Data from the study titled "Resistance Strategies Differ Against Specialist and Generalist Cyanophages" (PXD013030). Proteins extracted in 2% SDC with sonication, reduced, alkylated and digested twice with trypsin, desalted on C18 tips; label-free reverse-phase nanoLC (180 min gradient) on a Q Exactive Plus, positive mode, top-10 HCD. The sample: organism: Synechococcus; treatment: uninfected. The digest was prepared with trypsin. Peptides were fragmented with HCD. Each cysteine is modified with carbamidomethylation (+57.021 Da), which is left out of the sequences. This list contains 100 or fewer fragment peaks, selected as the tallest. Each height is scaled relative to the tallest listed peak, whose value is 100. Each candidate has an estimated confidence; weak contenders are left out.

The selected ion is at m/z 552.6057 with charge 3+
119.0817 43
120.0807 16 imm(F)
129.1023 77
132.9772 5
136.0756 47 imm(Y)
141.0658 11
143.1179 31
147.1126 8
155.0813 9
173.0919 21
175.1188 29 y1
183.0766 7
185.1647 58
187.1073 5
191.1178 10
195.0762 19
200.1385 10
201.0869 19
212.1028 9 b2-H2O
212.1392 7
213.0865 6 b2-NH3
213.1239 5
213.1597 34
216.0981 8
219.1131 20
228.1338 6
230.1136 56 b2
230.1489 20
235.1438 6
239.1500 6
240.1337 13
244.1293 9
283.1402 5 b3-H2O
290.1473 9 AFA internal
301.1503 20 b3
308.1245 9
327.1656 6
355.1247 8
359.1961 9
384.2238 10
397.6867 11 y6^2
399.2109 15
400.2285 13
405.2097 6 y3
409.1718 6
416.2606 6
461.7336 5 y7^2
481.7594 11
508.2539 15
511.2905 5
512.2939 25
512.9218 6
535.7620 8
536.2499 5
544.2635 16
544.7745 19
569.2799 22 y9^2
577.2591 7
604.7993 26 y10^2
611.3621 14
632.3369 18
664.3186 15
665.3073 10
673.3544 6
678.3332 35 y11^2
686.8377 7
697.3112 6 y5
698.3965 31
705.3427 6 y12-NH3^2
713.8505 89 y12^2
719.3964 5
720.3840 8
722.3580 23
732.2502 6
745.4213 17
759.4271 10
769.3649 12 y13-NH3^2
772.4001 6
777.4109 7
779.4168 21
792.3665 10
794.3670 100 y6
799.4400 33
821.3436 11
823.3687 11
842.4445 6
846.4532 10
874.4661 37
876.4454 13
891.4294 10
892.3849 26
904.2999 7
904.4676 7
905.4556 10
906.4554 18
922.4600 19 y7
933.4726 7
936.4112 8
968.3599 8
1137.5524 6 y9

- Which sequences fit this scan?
  TQAFASQKPYETER
Estimated probability: 0.99
Runners-up: none
Likely also present: TKEITDALGR (2+), giving 230.1489 [b2] | 416.2606 [y4] | 632.3369 [y6] | 745.4213 [y7] | 874.4661 [y8]